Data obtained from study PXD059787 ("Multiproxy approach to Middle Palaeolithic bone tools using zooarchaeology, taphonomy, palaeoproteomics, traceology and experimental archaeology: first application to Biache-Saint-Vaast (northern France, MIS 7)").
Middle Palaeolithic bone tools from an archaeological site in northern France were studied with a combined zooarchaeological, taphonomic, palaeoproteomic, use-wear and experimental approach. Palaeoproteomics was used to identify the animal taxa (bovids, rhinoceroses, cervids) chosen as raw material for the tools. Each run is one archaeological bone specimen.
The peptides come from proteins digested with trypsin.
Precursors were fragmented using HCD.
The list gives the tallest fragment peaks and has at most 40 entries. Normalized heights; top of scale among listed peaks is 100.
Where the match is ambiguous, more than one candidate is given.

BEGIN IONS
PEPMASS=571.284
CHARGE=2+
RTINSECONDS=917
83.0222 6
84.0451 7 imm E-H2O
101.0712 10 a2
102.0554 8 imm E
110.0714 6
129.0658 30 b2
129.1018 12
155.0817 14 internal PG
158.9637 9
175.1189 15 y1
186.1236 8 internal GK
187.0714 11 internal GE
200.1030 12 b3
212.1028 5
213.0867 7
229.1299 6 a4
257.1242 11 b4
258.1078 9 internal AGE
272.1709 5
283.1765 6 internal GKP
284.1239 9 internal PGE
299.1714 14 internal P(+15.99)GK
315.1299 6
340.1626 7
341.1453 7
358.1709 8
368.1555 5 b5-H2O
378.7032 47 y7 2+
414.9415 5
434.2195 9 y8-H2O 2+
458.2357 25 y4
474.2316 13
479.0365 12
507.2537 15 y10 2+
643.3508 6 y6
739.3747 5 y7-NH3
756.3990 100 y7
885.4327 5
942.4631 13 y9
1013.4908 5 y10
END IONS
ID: GAAGEP(+15.99)GKPGER
Assignment confidence: 0.70
Competing matches: another sequence or form (prob. 0.30)
Measured neutral mass: 1140.553 Da